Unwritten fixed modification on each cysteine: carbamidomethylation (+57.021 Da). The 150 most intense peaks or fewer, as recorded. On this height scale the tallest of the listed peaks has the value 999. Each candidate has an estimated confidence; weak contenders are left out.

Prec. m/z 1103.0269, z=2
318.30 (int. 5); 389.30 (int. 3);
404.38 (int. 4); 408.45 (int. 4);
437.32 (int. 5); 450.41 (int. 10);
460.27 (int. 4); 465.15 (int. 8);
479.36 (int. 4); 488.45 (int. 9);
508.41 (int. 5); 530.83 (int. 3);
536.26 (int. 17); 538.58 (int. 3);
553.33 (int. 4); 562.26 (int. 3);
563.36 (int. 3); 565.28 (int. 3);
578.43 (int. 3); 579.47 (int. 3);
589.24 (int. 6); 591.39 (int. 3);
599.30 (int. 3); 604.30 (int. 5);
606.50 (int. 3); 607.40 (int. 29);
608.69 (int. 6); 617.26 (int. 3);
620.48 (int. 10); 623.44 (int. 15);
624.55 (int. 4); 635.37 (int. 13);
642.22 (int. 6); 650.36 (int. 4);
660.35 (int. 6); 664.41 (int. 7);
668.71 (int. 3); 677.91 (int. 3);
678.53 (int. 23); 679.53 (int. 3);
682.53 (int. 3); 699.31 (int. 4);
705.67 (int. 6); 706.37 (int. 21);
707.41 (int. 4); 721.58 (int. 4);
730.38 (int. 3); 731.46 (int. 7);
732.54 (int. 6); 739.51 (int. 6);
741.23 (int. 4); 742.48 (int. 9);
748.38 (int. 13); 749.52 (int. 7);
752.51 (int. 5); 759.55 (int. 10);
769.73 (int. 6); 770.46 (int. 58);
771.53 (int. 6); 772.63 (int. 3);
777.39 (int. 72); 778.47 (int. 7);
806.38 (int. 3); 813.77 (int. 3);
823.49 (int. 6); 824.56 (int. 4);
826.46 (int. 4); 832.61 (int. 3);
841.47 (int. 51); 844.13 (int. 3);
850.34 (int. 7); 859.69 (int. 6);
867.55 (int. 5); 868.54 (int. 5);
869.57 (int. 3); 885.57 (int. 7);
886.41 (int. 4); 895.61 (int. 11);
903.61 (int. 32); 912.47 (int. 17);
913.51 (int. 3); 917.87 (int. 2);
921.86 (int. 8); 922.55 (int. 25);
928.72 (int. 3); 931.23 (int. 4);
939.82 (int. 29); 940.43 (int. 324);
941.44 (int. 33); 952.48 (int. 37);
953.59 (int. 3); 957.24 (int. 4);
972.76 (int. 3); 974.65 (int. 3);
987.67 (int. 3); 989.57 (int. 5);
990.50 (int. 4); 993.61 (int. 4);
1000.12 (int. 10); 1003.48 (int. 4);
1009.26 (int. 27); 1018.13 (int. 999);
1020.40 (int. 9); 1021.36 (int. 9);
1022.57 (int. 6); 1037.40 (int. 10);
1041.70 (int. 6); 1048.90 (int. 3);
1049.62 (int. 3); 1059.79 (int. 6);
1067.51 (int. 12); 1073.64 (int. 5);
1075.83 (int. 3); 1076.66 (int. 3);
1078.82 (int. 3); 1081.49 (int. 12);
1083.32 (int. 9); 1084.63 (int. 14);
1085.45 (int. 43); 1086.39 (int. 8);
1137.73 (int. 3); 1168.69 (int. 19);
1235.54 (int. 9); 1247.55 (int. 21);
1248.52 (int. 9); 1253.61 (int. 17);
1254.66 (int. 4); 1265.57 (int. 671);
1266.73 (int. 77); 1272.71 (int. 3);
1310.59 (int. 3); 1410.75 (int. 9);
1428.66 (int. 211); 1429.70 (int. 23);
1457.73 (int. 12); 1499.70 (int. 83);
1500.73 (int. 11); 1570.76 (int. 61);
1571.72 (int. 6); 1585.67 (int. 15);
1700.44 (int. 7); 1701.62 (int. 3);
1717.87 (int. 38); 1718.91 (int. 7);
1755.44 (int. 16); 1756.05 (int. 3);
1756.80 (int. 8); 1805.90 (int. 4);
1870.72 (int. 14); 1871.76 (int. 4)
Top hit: AVPGYFAAYPSEGFQGLDSTK - secure
Modifications: none | Elemental formula: C102H145N23O32 | Monoisotopic mass: 2204.0426 Da | Precursor mass error: -1.5 ppm | Bond coverage: 7 of 20 | Protein: Probable phosphoglycerate mutase PMU1 (PMU1, P36069) | Protein positions: 5-25 | Organism: Saccharomyces cerevisiae | Order not shown by the fragments: A1-V2, P3-Y5, P10-E12, G13-K21
Annotated peaks:
y9 952.48
y12 1265.57
y13 1428.66
y14 1499.70
y15 1570.76
y16 1717.87
y19²⁺ 1018.13
b7 706.37
b8 777.39
b9 940.43
y12-H2O 1247.55
b9-H2O 922.55
a6 607.40
a7 678.53
b7 iso1 707.41
b8 iso1 778.47
b9 iso1 941.44
y9 iso1 953.59
y12-H2O iso1 1248.52
y12 iso1 1266.73
y14 iso1 1500.73
y15 iso1 1571.72
y16 iso1 1718.91

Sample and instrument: The material is from Saccharomyces cerevisiae. Experimental condition: material: mother cells; treatment: alpha-factor synchronization; time: one cell cycle after G1 release; fraction: fraction 4. Digestion: trypsin. These spectra were measured on LTQ Orbitrap. Fragment m/z values are accurate only to about 0.5.